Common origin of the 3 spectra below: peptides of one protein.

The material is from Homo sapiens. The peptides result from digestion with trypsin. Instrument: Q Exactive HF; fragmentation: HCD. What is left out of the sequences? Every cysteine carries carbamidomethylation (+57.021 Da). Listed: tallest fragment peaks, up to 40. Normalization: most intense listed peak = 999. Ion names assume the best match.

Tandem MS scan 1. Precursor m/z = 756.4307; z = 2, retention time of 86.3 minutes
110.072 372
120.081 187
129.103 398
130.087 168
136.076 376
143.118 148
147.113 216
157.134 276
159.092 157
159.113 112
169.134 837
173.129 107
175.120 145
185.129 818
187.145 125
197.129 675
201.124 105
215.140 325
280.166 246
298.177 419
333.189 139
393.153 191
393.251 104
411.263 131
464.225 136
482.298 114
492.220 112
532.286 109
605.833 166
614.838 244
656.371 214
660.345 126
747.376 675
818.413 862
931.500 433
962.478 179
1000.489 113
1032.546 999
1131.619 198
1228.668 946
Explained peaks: 175.120 y1 +R, 333.189 y3 +GT, 532.286 y5 +QA, 660.345 y6 +Q, 747.376 y7 +S, 818.413 y8 +A, 931.500 y9 +L, 1032.546 y10 +T, 1131.619 y11 +V, 1228.668 y12 +P, 614.838 y12 2+, 185.129 b2 +LA, 605.833 y12-H2O 2+, 157.134 a2, 169.134 int. VP-CO, 173.129 int. VT-CO, 187.145 int. TL-CO, 197.129 int. VP, 201.124 int. VT, 215.140 int. TL, 280.166 int. PVT-H2O, 298.177 int. PVT, 411.263 int. PVTL, 482.298 int. PVTLA
Best hit: LAVPVTLASQQAGTR
Match confidence: 99%
Runners-up: nothing close

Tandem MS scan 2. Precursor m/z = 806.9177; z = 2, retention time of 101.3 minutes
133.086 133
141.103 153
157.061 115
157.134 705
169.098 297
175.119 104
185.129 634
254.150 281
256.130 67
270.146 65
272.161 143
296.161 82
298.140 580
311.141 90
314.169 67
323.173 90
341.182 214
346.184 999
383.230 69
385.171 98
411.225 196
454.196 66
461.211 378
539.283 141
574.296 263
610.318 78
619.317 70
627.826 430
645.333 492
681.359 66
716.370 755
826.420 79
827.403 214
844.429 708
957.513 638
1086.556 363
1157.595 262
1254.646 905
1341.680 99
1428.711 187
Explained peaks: 175.119 y1 +R, 346.184 y3 +GN, 461.211 y4 +D, 574.296 y5 +I, 645.333 y6 +A, 716.370 y7 +A, 844.429 y8 +Q, 957.513 y9 +L, 1086.556 y10 +E, 1157.595 y11 +A, 1254.646 y12 +P, 627.826 y12 2+, 1341.680 y13 +S, 1428.711 y14 +S, 185.129 b2 +AL, 272.161 b3 +S, 826.420 y8-H2O, 827.403 y8-NH3, 619.317 y12-NH3 2+, 254.150 b3-H2O, 341.182 b4-H2O, 157.134 a2, 141.103 int. PA-CO, 169.098 int. PA, 256.130 int. SPA, 296.161 int. AEL-H2O, 298.140 int. PAE, 314.169 int. AEL, 385.171 int. SPAE, 411.225 int. PAEL, 539.283 int. PAELQ, 610.318 int. PAELQA
Best hit: ALSSPAELQAAIDGNR
Match confidence: 99%
Runners-up: nothing close

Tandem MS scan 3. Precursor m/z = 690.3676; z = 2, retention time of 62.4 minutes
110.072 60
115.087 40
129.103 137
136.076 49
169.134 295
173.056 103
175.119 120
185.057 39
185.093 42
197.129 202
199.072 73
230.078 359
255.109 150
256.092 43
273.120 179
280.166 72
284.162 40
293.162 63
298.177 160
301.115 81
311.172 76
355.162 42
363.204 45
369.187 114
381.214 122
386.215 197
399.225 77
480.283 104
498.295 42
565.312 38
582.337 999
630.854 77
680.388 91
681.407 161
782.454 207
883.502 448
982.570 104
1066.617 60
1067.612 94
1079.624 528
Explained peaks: 175.119 y1 +R, 386.215 y3 +PN, 582.337 y5 +PV, 681.407 y6 +V, 782.454 y7 +T, 883.502 y8 +T, 982.570 y9 +V, 1079.624 y10 +P, 173.056 b2 +GD, 230.078 b3 +G, 301.115 b4 +A, 369.187 y3-NH3, 565.312 y5-NH3, 273.120 a4, 169.134 int. PV-CO, 197.129 int. PV, 280.166 int. PVT-H2O, 298.177 int. PVT, 311.172 int. VPN, 399.225 int. PVTT, 498.295 int. PVTTV
Best hit: GDGAPVTTVPVPNR
Match confidence: 99%
Runners-up: nothing close

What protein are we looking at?
AT-rich interactive domain-containing protein 3B (ARID3B, Q8IVW6).

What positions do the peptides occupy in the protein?
ALSSPAELQAAIDGNR (308-323), GDGAPVTTVPVPNR (389-402), LAVPVTLASQQAGTR (403-417).

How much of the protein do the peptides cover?
The peptides cover 45 of the 561 residues, i.e. 8%.